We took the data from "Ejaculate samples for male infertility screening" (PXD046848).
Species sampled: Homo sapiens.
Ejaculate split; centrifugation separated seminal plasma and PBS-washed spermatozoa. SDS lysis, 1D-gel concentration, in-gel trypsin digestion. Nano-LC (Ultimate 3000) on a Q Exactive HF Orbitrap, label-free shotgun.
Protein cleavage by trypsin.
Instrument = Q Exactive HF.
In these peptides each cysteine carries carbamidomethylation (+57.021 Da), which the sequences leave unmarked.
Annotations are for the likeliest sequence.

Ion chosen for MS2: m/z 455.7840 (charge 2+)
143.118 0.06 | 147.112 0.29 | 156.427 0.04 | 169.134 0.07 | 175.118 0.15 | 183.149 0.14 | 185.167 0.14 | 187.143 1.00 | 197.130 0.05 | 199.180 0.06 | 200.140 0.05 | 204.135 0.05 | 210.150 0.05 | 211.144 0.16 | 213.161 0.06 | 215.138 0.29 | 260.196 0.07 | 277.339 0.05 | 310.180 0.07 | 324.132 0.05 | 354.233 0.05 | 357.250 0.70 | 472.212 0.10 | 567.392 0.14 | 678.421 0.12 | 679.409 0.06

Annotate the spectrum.
- 147.11: y1
- 260.20: y2
- 357.25: y3
- 567.39: y5
- 215.14: b2
- 678.42: y6-H2O
- 679.41: y6-NH3
- 197.13: b2-H2O
- 187.14: a2
- 183.15: PI-CO internal
- 211.14: PI internal

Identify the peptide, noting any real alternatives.
TLEPIPLK
Confidence in the match: confident, 99%
Runners-up: none found

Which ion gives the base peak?
Ion: a2. m/z: 187.143. Corresponds to the first 2 residues (TL), charge 1+, minus CO.

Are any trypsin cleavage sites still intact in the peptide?
No missed sites.

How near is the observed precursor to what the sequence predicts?
The calculated m/z equals 455.7840; accordingly, the error equals -0.1 ppm.